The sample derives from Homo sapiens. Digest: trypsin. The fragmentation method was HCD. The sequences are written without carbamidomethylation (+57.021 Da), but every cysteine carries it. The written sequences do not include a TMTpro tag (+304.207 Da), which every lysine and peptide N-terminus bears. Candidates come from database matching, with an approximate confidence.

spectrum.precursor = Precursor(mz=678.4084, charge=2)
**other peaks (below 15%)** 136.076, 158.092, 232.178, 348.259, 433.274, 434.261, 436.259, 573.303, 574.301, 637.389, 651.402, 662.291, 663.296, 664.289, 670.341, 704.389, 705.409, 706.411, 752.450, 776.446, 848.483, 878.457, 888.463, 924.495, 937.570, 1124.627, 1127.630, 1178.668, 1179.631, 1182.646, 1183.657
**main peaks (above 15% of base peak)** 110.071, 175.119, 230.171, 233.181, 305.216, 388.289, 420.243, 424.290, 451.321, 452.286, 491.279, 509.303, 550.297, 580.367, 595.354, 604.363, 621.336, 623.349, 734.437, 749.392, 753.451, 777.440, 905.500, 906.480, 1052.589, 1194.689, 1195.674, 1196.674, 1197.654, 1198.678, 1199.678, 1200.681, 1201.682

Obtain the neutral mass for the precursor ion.
The calculation (m/z − 1.00728) × 2 returns 1354.802 Da.

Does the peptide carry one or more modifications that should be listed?
No, none.

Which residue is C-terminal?
It is lysine (K).

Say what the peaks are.
734.437 y(4)-H2O
451.321 y(1)
305.216 intact tag
420.243 b(1)
491.279 b(2)
580.367 y(2)
905.500 b(6)
604.363 b(3)
705.409 b(4)
752.450 y(4)
651.402 y(3)
433.274 y(5)++
776.446 b(5)

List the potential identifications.
DALTAEK
P(correct): 0.99

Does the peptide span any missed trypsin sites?
The peptide contains none.